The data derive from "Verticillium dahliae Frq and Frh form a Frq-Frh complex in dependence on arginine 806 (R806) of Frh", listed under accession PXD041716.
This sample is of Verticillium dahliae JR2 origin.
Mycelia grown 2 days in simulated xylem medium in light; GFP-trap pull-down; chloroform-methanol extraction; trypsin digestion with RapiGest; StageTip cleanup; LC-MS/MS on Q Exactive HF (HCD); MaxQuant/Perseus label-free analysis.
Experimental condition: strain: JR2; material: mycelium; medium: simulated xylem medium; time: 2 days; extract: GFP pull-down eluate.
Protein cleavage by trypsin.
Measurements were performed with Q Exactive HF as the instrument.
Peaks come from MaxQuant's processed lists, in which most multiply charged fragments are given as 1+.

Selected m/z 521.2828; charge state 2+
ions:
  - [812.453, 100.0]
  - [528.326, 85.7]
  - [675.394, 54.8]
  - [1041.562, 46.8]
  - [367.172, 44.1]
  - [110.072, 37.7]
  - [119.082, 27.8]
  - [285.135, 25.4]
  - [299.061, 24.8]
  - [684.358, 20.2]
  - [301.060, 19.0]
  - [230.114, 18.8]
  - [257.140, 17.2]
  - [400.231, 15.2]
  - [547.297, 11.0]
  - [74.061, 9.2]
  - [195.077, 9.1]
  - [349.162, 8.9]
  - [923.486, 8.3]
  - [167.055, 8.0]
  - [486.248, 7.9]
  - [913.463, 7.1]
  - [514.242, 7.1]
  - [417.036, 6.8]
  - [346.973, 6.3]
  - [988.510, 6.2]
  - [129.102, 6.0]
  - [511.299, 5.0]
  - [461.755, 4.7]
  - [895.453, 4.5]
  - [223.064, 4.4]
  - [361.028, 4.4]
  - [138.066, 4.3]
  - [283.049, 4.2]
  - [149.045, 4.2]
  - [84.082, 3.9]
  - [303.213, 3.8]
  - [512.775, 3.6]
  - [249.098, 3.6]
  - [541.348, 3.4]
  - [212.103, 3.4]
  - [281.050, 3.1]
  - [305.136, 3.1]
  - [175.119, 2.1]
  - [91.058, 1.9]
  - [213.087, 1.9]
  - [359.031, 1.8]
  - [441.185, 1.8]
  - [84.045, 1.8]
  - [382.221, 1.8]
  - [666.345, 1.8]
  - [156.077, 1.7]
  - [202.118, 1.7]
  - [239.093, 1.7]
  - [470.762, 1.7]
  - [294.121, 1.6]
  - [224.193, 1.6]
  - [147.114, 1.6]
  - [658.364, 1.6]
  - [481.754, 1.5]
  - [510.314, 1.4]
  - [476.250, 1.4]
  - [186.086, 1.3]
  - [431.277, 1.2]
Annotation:
147.114,y1
303.213,y2
431.277,y3
528.326,y4
675.394,y5
812.453,y6
470.762,y7 2+
230.114,b2
367.172,b3
514.242,b4
895.453,b7
129.102,y1-H2O
510.314,y4-H2O
511.299,y4-NH3
658.364,y5-NH3
923.486,y7-NH3
212.103,b2-H2O
213.087,b2-NH3
349.162,b3-H2O
74.061,a1
202.118,a2
486.248,a4
512.775,precursor-NH3 2+
1041.562,precursor
257.140,int(HF-CO)
285.135,int(HF)
382.221,int(PQR)
84.045,Q-NH3 immonium
84.082,K-NH3 immonium
110.072,H immonium
Rank 1: TQHFPQRK (99%)
Modifications: none
Calculated monoisotopic mass: 1040.5516 Da
Mass error: -0.5 ppm
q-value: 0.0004
Order not fixed by the main ion series: none